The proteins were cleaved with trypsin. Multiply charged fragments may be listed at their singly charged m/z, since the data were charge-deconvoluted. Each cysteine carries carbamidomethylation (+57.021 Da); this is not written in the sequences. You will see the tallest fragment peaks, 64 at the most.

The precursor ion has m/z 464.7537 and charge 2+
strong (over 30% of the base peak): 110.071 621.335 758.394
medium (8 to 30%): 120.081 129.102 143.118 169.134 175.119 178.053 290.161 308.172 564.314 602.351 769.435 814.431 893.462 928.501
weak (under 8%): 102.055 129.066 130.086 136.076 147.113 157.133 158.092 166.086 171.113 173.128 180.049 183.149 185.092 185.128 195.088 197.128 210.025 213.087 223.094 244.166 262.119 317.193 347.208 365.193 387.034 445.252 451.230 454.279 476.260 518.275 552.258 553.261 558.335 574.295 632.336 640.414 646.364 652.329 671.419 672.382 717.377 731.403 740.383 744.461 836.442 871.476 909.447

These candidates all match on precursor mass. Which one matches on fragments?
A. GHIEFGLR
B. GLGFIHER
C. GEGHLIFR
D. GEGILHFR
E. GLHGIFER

E fits best. How many b and y ions match? 5 for A, 4 for B, 2 for C, 2 for D and 9 for E.

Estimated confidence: high
Fragment assignments:
y6: 758.394
y5: 621.335
imm H: 110.071
precursor: 928.501
y1: 175.119
a2: 143.118
imm F: 120.081
b3: 308.172
b3-H2O: 290.161
y4: 564.314
y3: 451.230
int(HG): 195.088
b4: 365.193
b2: 171.113
imm E: 102.055
y1-NH3: 158.092
y7: 871.476
y6-H2O: 740.383